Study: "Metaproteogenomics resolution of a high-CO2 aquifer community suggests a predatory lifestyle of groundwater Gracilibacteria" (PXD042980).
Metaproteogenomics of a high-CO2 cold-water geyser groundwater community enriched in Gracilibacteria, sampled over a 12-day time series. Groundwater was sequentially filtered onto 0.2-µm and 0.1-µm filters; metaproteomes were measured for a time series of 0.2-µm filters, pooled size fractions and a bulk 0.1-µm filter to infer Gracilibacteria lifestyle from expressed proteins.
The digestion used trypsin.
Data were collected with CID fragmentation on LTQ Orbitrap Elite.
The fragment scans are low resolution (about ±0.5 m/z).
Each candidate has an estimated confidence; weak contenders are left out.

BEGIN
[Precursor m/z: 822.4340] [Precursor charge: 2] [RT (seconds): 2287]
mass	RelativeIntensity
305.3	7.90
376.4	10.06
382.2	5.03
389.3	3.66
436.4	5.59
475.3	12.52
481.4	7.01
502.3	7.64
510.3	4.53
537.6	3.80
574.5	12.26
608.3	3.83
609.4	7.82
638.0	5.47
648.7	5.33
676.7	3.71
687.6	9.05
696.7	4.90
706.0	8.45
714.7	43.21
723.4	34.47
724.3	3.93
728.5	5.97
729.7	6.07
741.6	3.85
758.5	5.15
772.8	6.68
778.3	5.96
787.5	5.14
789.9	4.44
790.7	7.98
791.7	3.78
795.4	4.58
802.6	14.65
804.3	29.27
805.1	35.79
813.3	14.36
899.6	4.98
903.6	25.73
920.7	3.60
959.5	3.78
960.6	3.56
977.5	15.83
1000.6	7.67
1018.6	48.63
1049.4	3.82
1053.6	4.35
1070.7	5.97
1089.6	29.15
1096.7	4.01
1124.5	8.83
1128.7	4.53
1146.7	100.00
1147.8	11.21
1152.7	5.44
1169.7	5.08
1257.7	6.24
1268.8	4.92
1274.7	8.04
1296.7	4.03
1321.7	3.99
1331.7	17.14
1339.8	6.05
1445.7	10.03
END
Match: VVNGQGADTDIVVASAK (0.99)
Mods: none; Chemical formula: C69H118N20O26; Bond coverage: 13 of 16; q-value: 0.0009; Observed mass: 1642.853 Da; Residues whose order the peaks leave open: S15-K17
Fragment ions: y3 = 305.3 | y4 = 376.4 | y5 = 475.3 | b5-NH3 = 481.4 | y6 = 574.5 | b7-NH3 = 609.4 | y13++ = 638.0 | y7 = 687.6 | y15-H2O++ = 714.7 | y15++ or b8-H2O = 723.4 | y8 = 802.6 | p-H2O++ = 813.3 | y9 = 903.6 | y10-H2O = 1000.6 | y10 = 1018.6 | b11-NH3 = 1053.6 | b11 = 1070.7 | y11 = 1089.6 | y12-H2O = 1128.7 | y12 = 1146.7 | y12 iso1 = 1147.8 | b12-NH3 = 1152.7 | b12 = 1169.7 | y13-NH3 = 1257.7 | b13 = 1268.8 | y13 = 1274.7 | b14-H2O = 1321.7 | y14 = 1331.7 | b14 = 1339.8 | y15 = 1445.7